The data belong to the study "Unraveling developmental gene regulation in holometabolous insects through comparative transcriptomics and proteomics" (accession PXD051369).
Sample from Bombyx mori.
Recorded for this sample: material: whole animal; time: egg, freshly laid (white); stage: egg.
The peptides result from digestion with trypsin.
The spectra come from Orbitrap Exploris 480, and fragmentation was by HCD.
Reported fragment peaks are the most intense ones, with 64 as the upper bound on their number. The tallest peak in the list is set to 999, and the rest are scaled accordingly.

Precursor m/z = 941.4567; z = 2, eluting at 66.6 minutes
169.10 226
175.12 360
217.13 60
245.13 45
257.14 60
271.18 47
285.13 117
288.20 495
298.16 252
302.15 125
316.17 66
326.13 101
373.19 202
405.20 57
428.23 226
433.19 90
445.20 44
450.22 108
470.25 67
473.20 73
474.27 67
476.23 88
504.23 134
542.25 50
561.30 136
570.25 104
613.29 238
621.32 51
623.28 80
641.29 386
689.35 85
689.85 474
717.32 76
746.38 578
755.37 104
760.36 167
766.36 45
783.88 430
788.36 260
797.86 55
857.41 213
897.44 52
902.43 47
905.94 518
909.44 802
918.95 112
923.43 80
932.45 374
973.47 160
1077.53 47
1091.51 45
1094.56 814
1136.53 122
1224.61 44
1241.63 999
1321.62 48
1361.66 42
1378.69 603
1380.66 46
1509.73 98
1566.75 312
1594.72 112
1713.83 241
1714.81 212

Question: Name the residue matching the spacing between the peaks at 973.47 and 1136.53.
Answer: Spacing 163.06 -> tyrosine (Y), residue mass 163.06.

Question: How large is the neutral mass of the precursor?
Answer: 1880.899 Da [(m/z − 1.00728) × 2].

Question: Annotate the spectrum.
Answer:
m/z 175.12: y1
m/z 288.20: y2
m/z 474.27: y4
m/z 561.30: y5
m/z 689.35: y6
m/z 746.38: y7
m/z 909.44: y8
m/z 1094.56: y9
m/z 1241.63: y10
m/z 621.32: y10²⁺
m/z 1378.69: y11
m/z 689.85: y11²⁺
m/z 1509.73: y12
m/z 755.37: y12²⁺
m/z 1566.75: y13
m/z 783.88: y13²⁺
m/z 1713.83: y14
m/z 857.41: y14²⁺
m/z 905.94: y15²⁺
m/z 169.10: b2
m/z 316.17: b3
m/z 373.19: b4
m/z 504.23: b5
m/z 641.29: b6
m/z 788.36: b7
m/z 973.47: b8
m/z 1136.53: b9
m/z 1321.62: b11
m/z 1594.72: b14
m/z 797.86: b14²⁺
m/z 271.18: y2-NH3
m/z 1077.53: y9-NH3
m/z 1224.61: y10-NH3
m/z 1361.66: y11-NH3
m/z 298.16: b3-H2O
m/z 623.28: b6-H2O
m/z 476.23: a5
m/z 613.29: a6
m/z 760.36: a7
m/z 932.45: parent-H2O²⁺
m/z 217.13: internal-PF-CO
m/z 245.13: internal-PF
m/z 257.14: internal-HF-CO
m/z 285.13: internal-HF
m/z 302.15: internal-PFG
m/z 326.13: internal-GMH
m/z 433.19: internal-PFGM
m/z 470.25: internal-HFK(+57.02)
m/z 473.20: internal-FGMH
m/z 570.25: internal-PFGMH
m/z 717.32: internal-PFGMHF

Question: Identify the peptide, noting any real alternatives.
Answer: APFGMHFK(+57.02)YGQSGEIR 0.90